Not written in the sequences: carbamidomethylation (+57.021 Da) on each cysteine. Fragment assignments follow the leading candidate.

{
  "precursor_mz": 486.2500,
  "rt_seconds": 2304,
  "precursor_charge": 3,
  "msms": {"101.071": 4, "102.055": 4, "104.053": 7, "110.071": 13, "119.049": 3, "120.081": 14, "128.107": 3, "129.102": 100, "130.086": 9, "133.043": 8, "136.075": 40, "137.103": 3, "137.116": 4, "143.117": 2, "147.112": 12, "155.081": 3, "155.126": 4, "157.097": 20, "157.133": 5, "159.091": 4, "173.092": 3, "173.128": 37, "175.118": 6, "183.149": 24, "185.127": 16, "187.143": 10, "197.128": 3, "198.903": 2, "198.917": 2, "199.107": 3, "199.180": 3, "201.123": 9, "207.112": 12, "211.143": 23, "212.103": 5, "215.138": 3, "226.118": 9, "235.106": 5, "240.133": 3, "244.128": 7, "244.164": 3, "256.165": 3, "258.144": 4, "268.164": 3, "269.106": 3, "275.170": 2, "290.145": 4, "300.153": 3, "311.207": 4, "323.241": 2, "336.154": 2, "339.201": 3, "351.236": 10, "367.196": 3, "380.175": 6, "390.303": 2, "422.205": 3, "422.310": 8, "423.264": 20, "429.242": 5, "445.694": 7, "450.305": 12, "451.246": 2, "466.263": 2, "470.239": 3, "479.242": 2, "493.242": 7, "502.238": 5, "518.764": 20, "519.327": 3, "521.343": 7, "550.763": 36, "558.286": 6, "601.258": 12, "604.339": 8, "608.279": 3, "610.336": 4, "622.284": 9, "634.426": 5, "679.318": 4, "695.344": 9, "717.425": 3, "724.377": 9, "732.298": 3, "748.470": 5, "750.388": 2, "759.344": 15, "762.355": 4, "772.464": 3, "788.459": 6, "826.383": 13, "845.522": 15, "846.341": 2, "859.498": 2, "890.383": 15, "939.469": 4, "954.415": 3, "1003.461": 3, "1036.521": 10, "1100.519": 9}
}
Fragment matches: y1 147.112 | y2 275.170 | y3 422.205 | y4 493.242 | y5 622.284 | y6 759.344 | y6(2+) 380.175 | y7 890.383 | y7(2+) 445.694 | y8 1003.461 | y8(2+) 502.238 | y9 1100.519 | y9(2+) 550.763 | b2 157.097 | b3 244.128 | y1-17 130.086 | y2-17 258.144 | y4-64 429.242 | y5-64 558.286 | y6-64 695.344 | y7-64 826.383 | y8-64 939.469 | y8-64(2+) 470.239 | y9-64 1036.521 | y9-64(2+) 518.764 | b3-18 226.118 | b4-18 339.201 | a2 129.102 | internal PLMH 479.242 | internal PLMHEA 679.318 | immonium Q 101.071 | immonium E 102.055 | immonium M 104.053 | immonium H 110.071
Peptide call: GVSIPLMHEAM(+15.99)QK, probability 0.90
Modified residues: oxidation on M11
Molecular formula: C62H105N17O19S2
Precursor error: +4.6 ppm
Share of listed intensity explained: 46%
Bond coverage: 11 of 12
Source protein: GRB10-interacting GYF protein 2 (GIGYF2, Q6Y7W6)
Location: 523-535
Taxon: Homo sapiens
Neutral mass: 1455.728 Da

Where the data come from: The sample was sourced from Homo sapiens. The study maps arginine methylation sites across the human proteome in HEK293 cells. Methyl-arginine peptides were enriched from lysates prepared with guanidine hydrochloride or RIPA buffer in two experiments, each fractionated into 14 fractions. SILAC experiments compared knockdown of PRMT1, PRMT4 or PRMT5, or treatment with an EPZ PRMT inhibitor, against control cells at proteome and methyl-peptide level. Proteins were digested with trypsin. MS2 fragmentation method: HCD.